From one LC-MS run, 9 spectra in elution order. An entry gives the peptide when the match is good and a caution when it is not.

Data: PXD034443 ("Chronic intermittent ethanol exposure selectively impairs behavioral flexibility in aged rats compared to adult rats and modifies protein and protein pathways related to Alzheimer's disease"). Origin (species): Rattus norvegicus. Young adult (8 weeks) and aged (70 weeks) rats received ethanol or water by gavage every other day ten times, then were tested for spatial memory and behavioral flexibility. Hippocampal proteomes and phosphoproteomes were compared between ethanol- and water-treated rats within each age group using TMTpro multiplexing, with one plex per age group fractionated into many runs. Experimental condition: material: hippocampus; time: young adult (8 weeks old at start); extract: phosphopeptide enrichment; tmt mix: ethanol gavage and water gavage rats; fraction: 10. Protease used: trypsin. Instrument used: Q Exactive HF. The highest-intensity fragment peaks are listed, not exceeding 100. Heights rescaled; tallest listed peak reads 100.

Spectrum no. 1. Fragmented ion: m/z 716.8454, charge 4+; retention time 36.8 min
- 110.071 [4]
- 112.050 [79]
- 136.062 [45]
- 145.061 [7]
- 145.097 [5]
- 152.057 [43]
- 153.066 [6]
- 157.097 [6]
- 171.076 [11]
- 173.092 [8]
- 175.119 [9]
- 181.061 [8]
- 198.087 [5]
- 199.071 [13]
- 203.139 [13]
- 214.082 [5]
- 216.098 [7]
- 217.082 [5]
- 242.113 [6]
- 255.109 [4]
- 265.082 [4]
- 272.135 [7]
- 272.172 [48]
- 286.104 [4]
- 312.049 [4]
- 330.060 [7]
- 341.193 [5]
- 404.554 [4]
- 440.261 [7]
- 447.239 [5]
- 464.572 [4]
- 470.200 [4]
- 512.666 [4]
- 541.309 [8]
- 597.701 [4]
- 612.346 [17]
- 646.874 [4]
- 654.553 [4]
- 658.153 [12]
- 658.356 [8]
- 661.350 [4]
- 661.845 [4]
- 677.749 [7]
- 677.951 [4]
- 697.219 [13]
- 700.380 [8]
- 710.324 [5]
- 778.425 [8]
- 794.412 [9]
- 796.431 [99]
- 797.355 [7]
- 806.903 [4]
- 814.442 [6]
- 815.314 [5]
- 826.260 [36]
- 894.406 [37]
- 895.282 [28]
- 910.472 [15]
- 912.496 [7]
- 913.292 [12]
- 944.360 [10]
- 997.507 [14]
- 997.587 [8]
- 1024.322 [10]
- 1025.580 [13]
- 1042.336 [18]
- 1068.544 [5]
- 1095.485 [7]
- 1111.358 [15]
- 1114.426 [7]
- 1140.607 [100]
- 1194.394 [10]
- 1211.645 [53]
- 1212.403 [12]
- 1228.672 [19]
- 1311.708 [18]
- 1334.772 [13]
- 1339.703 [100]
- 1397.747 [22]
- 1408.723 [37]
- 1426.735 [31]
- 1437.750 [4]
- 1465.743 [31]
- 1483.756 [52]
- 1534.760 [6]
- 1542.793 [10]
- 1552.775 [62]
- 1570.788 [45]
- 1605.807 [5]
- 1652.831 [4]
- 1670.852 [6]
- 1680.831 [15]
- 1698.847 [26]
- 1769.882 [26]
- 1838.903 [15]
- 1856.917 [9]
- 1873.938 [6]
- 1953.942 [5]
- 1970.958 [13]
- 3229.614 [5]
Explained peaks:
175.119 → y1 +R
272.172 → y2 +P
710.324 → y6
797.355 → y7 +S
894.406 → y8 +P
1095.485 → y10 +SN
912.496 → b5
1025.580 → b6 +I
1140.607 → b7 +D
1211.645 → b8 +A
404.554 → b8 3+
1339.703 → b9 +Q
447.239 → b9 3+
1426.735 → b10 +S
1483.756 → b11 +G
1570.788 → b12 +S
1698.847 → b13 +Q
1769.882 → b14 +A
1856.917 → b15 +S
1970.958 → b16 +N
341.193 → y3-H3PO4
440.261 → y4-H3PO4
541.309 → y5-H3PO4
612.346 → y6-H3PO4
796.431 → y8-H3PO4
910.472 → y9-H3PO4
997.507 → y10-H3PO4
1068.544 → y11-H3PO4
661.350 → b9-H2O 2+
661.845 → b9-NH3 2+
1408.723 → b10-H2O
1465.743 → b11-H2O
1552.775 → b12-H2O
1680.831 → b13-H2O
1838.903 → b15-H2O
1953.942 → b16-NH3
997.587 → a6
1311.708 → a9
1542.793 → a12
1670.852 → a13
145.061 → int SG
145.097 → int AT-CO
173.092 → int AT
198.087 → int QS-H2O
216.098 → int QS
110.071 → imm. H
Best candidate: [TMTpro]-REHANIDAQSGSQASNPSATVS[Phospho]PR
Certainty: 99%
Theoretical neutral mass: 2863.3535 Da
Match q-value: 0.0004
From protein: NAD-dependent protein deacetylase sirtuin-2 (Sirt2, Q5RJQ4)
Species: Rattus norvegicus
Neutral mass: 2863.352 Da

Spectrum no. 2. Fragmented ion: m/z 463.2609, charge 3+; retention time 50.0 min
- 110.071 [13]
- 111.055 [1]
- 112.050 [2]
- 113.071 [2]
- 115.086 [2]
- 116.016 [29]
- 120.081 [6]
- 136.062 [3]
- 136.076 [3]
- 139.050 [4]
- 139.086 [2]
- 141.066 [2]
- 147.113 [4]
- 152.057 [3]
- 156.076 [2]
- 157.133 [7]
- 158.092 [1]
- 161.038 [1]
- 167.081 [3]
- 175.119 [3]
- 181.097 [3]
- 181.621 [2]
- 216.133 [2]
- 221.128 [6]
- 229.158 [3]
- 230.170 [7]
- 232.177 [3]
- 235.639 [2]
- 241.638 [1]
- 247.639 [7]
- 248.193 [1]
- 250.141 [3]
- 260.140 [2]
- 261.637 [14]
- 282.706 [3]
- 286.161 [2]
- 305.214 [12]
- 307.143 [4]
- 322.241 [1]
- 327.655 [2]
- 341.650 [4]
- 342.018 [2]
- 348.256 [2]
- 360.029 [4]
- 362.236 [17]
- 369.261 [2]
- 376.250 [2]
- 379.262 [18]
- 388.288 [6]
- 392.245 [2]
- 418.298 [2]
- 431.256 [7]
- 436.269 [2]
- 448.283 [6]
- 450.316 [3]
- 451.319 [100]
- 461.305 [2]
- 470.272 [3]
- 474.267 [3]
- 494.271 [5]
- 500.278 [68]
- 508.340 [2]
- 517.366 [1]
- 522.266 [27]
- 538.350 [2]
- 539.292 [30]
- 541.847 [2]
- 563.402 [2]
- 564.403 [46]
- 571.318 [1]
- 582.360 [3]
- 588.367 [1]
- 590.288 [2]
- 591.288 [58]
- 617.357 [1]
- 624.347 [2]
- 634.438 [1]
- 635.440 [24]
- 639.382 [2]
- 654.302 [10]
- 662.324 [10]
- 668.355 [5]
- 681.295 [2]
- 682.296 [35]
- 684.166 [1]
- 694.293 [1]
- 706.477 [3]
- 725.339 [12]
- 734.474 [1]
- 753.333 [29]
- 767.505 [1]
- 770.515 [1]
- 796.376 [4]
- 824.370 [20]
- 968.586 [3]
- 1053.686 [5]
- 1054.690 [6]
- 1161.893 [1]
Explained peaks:
451.319 → y1 +K[TMTpro]
564.403 → y2 +L
282.706 → y2 2+
635.440 → y3 +A
706.477 → y4 +A
362.236 → b1 +[TMTpro]-G
522.266 → b2 +C[Carbamidomethyl]
682.296 → b3 +C[Carbamidomethyl]
753.333 → b4 +A
824.370 → b5 +A
494.271 → a2
654.302 → a3
725.339 → a4
796.376 → a5
305.214 → whole tag
Best candidate: [TMTpro]-GC[Carbamidomethyl]C[Carbamidomethyl]AALK[TMTpro]
Certainty: 99%
Theoretical neutral mass: 1386.7609 Da
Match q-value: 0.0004
Neutral mass: 1386.761 Da

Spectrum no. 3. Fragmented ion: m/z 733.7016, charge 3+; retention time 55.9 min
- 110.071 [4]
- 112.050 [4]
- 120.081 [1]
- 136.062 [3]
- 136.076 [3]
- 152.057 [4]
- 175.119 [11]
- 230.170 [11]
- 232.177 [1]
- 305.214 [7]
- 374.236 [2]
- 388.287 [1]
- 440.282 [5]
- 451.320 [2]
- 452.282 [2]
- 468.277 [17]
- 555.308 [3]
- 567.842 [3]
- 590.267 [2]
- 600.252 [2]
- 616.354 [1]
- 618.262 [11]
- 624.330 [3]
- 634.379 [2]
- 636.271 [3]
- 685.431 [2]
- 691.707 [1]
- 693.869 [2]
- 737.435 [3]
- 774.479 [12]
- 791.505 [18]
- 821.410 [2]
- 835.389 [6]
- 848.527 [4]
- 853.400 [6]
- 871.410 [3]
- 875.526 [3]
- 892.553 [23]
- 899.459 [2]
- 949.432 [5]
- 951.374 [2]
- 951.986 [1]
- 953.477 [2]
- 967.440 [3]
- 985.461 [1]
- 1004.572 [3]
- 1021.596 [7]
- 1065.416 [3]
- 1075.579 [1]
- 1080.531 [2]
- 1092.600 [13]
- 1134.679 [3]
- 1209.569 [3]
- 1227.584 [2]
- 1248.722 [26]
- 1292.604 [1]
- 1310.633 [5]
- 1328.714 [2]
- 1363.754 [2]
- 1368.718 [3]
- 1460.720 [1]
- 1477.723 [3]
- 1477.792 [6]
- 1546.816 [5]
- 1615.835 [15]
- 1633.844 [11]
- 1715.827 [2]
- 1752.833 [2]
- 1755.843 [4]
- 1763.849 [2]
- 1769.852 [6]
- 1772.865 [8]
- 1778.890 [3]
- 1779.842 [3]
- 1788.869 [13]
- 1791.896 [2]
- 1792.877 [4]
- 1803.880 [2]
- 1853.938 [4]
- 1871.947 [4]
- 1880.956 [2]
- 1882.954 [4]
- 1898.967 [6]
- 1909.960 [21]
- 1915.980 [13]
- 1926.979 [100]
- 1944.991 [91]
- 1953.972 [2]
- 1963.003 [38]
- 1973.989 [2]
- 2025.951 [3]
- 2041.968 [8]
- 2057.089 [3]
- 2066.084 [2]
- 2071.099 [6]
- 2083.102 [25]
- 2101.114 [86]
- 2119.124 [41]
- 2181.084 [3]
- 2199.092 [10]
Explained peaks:
175.119 → y1 +R
791.505 → y4 +PSK[TMTpro]
892.553 → y5 +T
1021.596 → y6 +E
1134.679 → y7 +L
567.842 → y7 2+
1248.722 → y8 +N
1363.754 → y9 +D
1477.792 → y10 +N
468.277 → b1 +[TMTpro]-Y
555.308 → b2 +S
951.374 → b5 +S[Phospho]ND
1065.416 → b6 +N
774.479 → y4-NH3
875.526 → y5-NH3
1004.572 → y6-NH3
616.354 → y8-NH3 2+
1546.816 → y11-H3PO4
1633.844 → y12-H3PO4
624.330 → b3-H3PO4
853.400 → b5-H3PO4
967.440 → b6-H3PO4
1080.531 → b7-H3PO4
1209.569 → b8-H3PO4
440.282 → a1
2199.092 → precursor
136.076 → imm. Y
305.214 → whole tag
Best candidate: [TMTpro]-YSS[Phospho]NDNLETPSK[TMTpro]R
Certainty: 98%
Theoretical neutral mass: 2198.0866 Da
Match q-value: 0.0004
From protein: Occludin (Ocln, Q6P6T5)
Species: Rattus norvegicus
Neutral mass: 2198.083 Da

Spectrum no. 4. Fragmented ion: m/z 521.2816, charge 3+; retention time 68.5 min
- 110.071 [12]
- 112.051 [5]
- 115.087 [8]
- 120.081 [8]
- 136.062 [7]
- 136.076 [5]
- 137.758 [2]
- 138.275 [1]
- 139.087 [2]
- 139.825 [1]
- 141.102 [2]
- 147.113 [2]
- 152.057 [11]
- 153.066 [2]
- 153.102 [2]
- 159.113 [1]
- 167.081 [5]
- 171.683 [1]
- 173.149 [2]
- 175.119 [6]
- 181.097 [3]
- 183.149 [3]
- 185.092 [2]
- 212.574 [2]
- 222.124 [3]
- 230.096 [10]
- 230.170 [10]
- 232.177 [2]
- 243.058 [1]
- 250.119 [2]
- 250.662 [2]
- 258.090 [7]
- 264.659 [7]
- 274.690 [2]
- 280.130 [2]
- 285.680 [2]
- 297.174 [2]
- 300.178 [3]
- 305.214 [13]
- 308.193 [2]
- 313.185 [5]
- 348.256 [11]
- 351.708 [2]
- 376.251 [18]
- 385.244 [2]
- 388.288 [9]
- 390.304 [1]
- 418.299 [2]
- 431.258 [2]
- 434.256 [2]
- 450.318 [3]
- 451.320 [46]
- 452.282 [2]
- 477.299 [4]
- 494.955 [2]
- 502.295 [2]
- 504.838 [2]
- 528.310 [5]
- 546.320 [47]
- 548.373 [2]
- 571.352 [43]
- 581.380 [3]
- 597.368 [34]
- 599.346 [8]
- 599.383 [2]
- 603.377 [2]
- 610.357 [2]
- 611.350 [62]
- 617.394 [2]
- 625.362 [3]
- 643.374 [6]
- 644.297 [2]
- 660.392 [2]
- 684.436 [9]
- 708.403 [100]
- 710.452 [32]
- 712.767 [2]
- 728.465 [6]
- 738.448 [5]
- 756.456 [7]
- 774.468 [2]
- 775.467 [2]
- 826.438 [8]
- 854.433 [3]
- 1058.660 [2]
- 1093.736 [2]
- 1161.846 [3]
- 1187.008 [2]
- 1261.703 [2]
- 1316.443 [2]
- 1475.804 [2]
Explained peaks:
451.320 → y1 +K[TMTpro]
611.350 → y2 +C[Carbamidomethyl]
708.403 → y3 +P
376.251 → b1 +[TMTpro]-A
477.299 → b2 +T
644.297 → b3 +S[Phospho]
854.433 → b5 +PL
546.320 → b3-H3PO4
643.374 → b4-H3PO4
756.456 → b5-H3PO4
348.256 → a1
826.438 → a5
230.096 → int PC[Carbamidomethyl]-CO
258.090 → int PC[Carbamidomethyl]
305.214 → whole tag
Best candidate: [TMTpro]-ATS[Phospho]PLPC[Carbamidomethyl]K[TMTpro]
Certainty: 99%
Theoretical neutral mass: 1560.8232 Da
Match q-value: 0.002
From protein: Inositol-3-phosphate synthase 1 (Isyna1, Q6AYK3)
Species: Rattus norvegicus
Neutral mass: 1560.823 Da

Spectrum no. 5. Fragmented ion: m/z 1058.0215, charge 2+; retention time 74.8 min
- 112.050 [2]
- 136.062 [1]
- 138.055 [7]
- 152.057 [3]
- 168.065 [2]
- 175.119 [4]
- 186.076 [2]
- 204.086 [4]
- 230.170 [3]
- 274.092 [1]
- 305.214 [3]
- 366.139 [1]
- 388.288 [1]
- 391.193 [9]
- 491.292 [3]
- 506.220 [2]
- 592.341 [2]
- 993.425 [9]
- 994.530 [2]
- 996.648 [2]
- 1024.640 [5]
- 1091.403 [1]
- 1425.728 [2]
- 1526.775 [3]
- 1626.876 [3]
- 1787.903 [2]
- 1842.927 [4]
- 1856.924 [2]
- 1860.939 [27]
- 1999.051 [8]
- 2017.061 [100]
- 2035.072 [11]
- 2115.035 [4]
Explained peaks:
175.119 → y1 +R
391.193 → y3 +SE
506.220 → y4 +D
1091.403 → y9
491.292 → b1 +[TMTpro]-W
592.341 → b2 +T
1024.640 → b3 +K[TMTpro]
993.425 → y9-H3PO4
1425.728 → y10-H3PO4
1526.775 → y11-H3PO4
1626.876 → b9-H3PO4
996.648 → a3
2115.035 → precursor
305.214 → whole tag
Best candidate: [TMTpro]-WTK[TMTpro]PSS[Phospho]FSDSER
Certainty: 40%
Runners-up: [TMTpro]-WTK[TMTpro]PSSFS[Phospho]DSER, 30%; [TMTpro]-WTK[TMTpro]PS[Phospho]SFSDSER, 30%
Neutral mass: 2114.028 Da

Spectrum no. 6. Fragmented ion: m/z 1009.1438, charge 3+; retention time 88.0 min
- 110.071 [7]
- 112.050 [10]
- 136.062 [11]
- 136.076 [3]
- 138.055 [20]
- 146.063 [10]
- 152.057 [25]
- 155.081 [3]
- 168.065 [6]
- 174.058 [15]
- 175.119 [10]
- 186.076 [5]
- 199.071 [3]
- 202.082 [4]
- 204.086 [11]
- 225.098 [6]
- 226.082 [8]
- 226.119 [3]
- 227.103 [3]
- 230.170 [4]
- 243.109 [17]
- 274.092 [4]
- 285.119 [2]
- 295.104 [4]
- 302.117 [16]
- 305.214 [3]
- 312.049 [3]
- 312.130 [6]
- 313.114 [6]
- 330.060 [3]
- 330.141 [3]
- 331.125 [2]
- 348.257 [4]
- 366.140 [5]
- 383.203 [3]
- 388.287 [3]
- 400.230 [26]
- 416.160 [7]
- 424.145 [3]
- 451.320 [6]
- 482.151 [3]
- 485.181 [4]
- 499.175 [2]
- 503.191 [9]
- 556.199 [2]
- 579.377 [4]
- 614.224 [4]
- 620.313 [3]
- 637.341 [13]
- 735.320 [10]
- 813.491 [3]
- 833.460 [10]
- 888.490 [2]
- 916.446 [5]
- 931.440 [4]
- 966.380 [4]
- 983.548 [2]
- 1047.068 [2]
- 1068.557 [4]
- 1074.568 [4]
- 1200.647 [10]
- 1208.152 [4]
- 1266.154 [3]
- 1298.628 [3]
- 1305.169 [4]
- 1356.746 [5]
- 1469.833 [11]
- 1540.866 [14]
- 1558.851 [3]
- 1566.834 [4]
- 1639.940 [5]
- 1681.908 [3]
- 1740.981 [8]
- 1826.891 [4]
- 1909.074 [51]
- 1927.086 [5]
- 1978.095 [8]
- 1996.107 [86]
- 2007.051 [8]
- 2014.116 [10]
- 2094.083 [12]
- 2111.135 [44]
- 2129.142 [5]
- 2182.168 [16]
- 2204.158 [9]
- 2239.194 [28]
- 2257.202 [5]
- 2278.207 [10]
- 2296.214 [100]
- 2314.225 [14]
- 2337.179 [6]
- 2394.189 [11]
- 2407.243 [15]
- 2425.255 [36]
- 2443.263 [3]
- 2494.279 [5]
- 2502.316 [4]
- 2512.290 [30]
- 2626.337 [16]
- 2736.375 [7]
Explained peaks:
175.119 → y1 +R
400.230 → y3 +PQ
735.320 → y6 +PAS[Phospho]
931.440 → y8 +PV
1298.628 → y12
2007.051 → y19
2094.083 → y20 +S
2337.179 → y23 +GAD
2394.189 → y24 +G
174.058 → b1 +[Acetyl]-M
302.117 → b2 +Q
416.160 → b3 +N
503.191 → b4 +S
383.203 → y3-NH3
637.341 → y6-H3PO4
833.460 → y8-H3PO4
1200.647 → y12-H3PO4
1356.746 → y13-H3PO4
1469.833 → y14-H3PO4
1540.866 → y15-H3PO4
1639.940 → y16-H3PO4
1740.981 → y17-H3PO4
1909.074 → y19-H3PO4
1996.107 → y20-H3PO4
2111.135 → y21-H3PO4
2182.168 → y22-H3PO4
2239.194 → y23-H3PO4
2296.214 → y24-H3PO4
2425.255 → y25-H3PO4
2512.290 → y26-H3PO4
2626.337 → y27-H3PO4
485.181 → b4-H2O
614.224 → b5-H2O
146.063 → a1
202.082 → int NS
226.119 → int QP
243.109 → int QN
312.130 → int QNS-H2O
313.114 → int NSE-H2O
330.141 → int QNS
331.125 → int NSE
Best candidate: [Acetyl]-MQNSEGGADSPATVALRPAAQPVPAS[Phospho]PQR
Certainty: 99%
Theoretical neutral mass: 3024.4124 Da
From protein: DNA-binding protein RFX2 (Rfx2, B2GV50)
Species: Rattus norvegicus
Neutral mass: 3024.410 Da

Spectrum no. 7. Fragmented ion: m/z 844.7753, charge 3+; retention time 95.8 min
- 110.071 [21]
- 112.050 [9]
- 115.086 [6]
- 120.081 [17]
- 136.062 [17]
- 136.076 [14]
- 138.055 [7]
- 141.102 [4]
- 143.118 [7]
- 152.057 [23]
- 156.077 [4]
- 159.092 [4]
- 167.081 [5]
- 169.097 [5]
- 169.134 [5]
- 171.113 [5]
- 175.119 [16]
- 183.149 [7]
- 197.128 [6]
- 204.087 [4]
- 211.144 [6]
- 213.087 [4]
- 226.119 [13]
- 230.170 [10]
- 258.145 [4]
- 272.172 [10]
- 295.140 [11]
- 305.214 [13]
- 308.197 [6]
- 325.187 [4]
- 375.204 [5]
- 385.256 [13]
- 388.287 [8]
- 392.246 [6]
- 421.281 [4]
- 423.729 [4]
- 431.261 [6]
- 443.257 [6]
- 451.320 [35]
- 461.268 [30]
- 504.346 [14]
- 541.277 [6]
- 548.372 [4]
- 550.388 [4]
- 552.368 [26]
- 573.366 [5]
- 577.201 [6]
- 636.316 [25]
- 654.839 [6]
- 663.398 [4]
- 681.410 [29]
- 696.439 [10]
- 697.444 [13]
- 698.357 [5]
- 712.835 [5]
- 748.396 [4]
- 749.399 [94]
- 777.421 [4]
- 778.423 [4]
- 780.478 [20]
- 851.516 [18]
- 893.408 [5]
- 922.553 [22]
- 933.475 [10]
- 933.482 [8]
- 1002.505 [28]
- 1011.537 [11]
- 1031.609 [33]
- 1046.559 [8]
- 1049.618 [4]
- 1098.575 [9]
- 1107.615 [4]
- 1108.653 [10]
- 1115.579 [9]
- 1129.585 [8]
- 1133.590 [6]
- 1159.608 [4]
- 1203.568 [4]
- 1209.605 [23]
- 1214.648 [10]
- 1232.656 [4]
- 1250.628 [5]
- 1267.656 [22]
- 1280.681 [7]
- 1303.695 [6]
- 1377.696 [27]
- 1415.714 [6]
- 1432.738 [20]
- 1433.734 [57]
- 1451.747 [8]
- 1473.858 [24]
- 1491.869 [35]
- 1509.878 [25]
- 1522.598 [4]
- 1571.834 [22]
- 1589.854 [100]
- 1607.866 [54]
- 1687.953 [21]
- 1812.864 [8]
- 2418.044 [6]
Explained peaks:
451.320 → y1 +K[TMTpro]
552.368 → y2 +T
681.410 → y3 +E
780.478 → y4 +V
851.516 → y5 +A
922.553 → y6 +A
1108.653 → y8 +SV
392.246 → b1 +[TMTpro]-S
636.316 → b3 +ED
749.399 → b4 +L
933.482 → b6 +PS
663.398 → y3-H2O
1002.505 → b7-H3PO4
258.145 → int SVA
325.187 → int PQV
577.201 → int PSS[Phospho]PQ
305.214 → whole tag
Best candidate: [TMTpro]-SEDLPSS[Phospho]PQVSVAAVETK[TMTpro]
Certainty: 98%
Theoretical neutral mass: 2531.3017 Da
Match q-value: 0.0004
From protein: TP53-binding protein 1 (Tp53bp1, F1M842)
Species: Rattus norvegicus
Neutral mass: 2531.304 Da

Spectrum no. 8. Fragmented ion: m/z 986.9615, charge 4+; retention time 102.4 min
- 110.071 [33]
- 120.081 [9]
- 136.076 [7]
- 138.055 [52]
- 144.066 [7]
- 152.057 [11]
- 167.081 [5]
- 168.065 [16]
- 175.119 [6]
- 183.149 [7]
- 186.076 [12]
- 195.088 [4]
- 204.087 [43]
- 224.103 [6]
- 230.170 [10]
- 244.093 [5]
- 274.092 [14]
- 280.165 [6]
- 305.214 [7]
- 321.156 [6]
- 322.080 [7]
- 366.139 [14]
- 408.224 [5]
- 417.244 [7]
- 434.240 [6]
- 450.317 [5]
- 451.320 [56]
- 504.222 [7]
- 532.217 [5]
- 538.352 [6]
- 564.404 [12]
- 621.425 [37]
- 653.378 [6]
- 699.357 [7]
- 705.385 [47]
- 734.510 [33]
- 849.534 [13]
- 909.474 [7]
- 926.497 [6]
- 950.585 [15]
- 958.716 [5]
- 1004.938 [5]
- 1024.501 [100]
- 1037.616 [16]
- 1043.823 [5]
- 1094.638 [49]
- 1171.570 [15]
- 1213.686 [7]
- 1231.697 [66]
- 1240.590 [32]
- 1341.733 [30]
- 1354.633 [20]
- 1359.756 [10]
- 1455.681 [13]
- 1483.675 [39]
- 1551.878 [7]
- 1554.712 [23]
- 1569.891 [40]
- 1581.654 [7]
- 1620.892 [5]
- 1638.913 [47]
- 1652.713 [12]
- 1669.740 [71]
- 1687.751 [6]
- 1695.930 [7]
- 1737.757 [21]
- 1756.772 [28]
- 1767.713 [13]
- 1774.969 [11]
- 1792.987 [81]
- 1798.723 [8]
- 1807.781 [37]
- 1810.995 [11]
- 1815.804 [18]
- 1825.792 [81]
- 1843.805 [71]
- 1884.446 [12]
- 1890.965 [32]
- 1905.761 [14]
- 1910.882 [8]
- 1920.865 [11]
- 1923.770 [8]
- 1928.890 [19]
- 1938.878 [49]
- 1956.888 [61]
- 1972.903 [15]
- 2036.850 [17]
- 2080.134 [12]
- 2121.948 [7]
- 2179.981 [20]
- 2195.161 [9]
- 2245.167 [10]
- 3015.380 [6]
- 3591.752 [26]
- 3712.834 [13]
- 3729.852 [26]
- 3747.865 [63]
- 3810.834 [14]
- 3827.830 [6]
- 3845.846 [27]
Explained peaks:
451.320 → y1 +K[TMTpro]
564.404 → y2 +I
621.425 → y3 +G
734.510 → y4 +L
849.534 → y5 +D
950.585 → y6 +T
1037.616 → y7 +S
1094.638 → y8 +G
1231.697 → y9 +H
1359.756 → y10 +Q
1569.891 → y12 +PI
1890.965 → y15 +PGS[Phospho]
705.385 → b3 +[TMTpro]-RED
909.474 → b5 +GF
1024.501 → b6 +D
1171.570 → b7 +F
1581.654 → b10 +S[Phospho]NE
1767.713 → b12 +AD
1213.686 → y9-H2O
1341.733 → y10-H2O
1551.878 → y12-H2O
1638.913 → y13-H3PO4
1695.930 → y14-H3PO4
1792.987 → y15-H3PO4
2080.134 → y18-H3PO4
2195.161 → y19-H3PO4
1240.590 → b8-H3PO4
1354.633 → b9-H3PO4
1483.675 → b10-H3PO4
1554.712 → b11-H3PO4
1669.740 → b12-H3PO4
1756.772 → b13-H3PO4
1843.805 → b14-H3PO4
1923.770 → b14-H2O
1956.888 → b15-H3PO4
2036.850 → b15-H2O
1972.903 → precursor 2+
195.088 → int HG
244.093 → int NE
322.080 → int PGS[Phospho]
532.217 → int PGS[Phospho]PI
110.071 → imm. H
120.081 → imm. F
305.214 → whole tag
Best candidate: [TMTpro]-REDGFDFS[Phospho]NEADSSIPGS[Phospho]PIQHGSTDLGIK[TMTpro]
Certainty: 99%
Theoretical neutral mass: 3943.8164 Da
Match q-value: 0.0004
From protein: Hyccin PI4KA lipid kinase complex subunit 2 (Hycc2, A0ABK0LQQ4)
Species: Rattus norvegicus
Neutral mass: 3943.817 Da

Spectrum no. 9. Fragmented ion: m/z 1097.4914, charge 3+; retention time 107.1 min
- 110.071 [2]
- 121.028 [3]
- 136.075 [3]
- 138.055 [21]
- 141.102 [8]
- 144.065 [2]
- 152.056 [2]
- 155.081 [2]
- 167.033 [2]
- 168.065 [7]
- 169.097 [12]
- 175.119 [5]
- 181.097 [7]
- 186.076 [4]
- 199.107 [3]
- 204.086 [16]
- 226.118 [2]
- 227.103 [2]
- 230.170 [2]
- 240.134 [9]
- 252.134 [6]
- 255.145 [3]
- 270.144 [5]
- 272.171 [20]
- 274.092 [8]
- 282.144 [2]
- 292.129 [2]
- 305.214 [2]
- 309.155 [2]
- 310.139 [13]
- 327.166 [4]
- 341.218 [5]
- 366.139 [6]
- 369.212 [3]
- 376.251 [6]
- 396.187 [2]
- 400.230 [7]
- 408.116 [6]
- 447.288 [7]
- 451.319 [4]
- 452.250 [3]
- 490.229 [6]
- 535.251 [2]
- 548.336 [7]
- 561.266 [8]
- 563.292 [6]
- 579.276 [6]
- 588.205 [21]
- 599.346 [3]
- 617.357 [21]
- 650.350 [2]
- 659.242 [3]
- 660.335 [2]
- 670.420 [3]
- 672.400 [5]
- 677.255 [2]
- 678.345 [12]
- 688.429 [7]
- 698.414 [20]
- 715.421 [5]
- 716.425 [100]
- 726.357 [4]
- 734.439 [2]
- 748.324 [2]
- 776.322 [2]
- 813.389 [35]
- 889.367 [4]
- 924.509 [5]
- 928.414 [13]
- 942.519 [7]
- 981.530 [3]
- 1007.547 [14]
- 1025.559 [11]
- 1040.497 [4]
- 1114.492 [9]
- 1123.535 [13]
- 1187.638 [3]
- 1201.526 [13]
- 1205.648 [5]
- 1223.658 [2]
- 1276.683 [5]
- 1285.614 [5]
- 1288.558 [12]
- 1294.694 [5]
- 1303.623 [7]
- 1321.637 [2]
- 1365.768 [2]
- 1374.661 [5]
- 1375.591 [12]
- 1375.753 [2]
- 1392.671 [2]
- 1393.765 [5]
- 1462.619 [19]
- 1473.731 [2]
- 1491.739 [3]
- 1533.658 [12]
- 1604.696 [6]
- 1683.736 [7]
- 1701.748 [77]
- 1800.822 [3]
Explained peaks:
175.119 → y1 +R
272.171 → y2 +P
400.230 → y3 +Q
563.292 → y4 +Y
726.357 → y5 +Y
813.389 → y6 +S
928.414 → y7 +D
1114.492 → y8 +W
1201.526 → y9 +S
1288.558 → y10 +S
1375.591 → y11 +S
1462.619 → y12 +S
1533.658 → y13 +A
1604.696 → y14 +A
1701.748 → y15 +P
1800.822 → y16 +V
376.251 → b1 +[TMTpro]-A
447.288 → b2 +A
548.336 → b3 +T
1040.497 → b7
255.145 → y2-NH3
1683.736 → y15-H2O
617.357 → b4-H3PO4
716.425 → b5-H3PO4
942.519 → b7-H3PO4
1123.535 → b8-H3PO4
1321.637 → b10-H3PO4
1392.671 → b11-H3PO4
1491.739 → b12-H3PO4
141.102 → int PA-CO
169.097 → int PA
181.097 → int PT-H2O
199.107 → int PT
226.118 → int QP
227.103 → int PE
240.134 → int PAA
252.134 → int PTA-H2O
270.144 → int PTA
292.129 → int YQ
327.166 → int PAAS
369.212 → int PTAV
408.116 → int PET[Phospho]
677.255 → int PET[Phospho]PTA
136.075 → imm. Y
305.214 → whole tag
Best candidate: [TMTpro]-AATS[Phospho]VPET[Phospho]PTAVPAASSSSWDSYYQPR
Certainty: 95%
Theoretical neutral mass: 3289.4542 Da
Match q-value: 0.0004
Neutral mass: 3289.452 Da